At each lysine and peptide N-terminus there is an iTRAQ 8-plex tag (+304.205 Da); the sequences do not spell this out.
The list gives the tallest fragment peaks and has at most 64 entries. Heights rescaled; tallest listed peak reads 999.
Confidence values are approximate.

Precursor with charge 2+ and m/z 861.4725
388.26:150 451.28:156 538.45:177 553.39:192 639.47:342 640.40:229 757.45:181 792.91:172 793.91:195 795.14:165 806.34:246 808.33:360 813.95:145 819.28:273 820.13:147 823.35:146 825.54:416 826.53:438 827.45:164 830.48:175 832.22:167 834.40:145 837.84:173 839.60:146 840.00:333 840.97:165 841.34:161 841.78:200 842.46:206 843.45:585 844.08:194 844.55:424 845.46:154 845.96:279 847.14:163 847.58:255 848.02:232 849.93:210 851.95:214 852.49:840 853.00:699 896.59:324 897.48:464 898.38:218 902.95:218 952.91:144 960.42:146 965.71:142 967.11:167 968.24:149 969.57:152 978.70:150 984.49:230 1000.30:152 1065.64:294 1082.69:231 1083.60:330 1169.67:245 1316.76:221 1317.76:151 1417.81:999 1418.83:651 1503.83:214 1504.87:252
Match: TFSWASVTSK
Match confidence: 99%
Mods: only the fixed ones; Elemental formula: C65[13C]14H124N18[15N]2O22; Monoisotopic mass: 1720.9609 Da; Mass error: -17.7 ppm; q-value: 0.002; Measured neutral mass: 1720.930 Da
Peaks accounted for:
- precursor-H2O++, 852.49
- b5+, 897.48
- b4+, 826.53
- y5+, 825.54
- y3+, 639.47
- b7+, 1083.60
- y6+, 896.59
- b7-H2O+ or y7-NH3+, 1065.64
- y8+, 1169.67
- y7+, 1082.69
- b6+, 984.49
- b3+, 640.40
- y9+, 1316.76
- b5+ isotope, 898.38
- b2+, 553.39
- y2+, 538.45
- b4+ isotope, 827.45
- y1+, 451.28
- y9+ isotope, 1317.76

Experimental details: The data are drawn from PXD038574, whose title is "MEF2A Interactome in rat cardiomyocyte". The sample originates from Rattus norvegicus. Recorded for this sample: strain: Sprague Dawley; material: primary neonatal cardiomyocytes; treatment: anti-Flag immunoprecipitation; medium: DMEM/F12 with 10% fetal bovine serum; mixed conditions: 3 Flag-MEF2A transfected and 3 non-transfected control IPs. The digesting enzyme was trypsin. MS2 spectra: CID, acquired on Orbitrap Fusion. Low-resolution MS/MS; allow 0.5 m/z on fragment masses.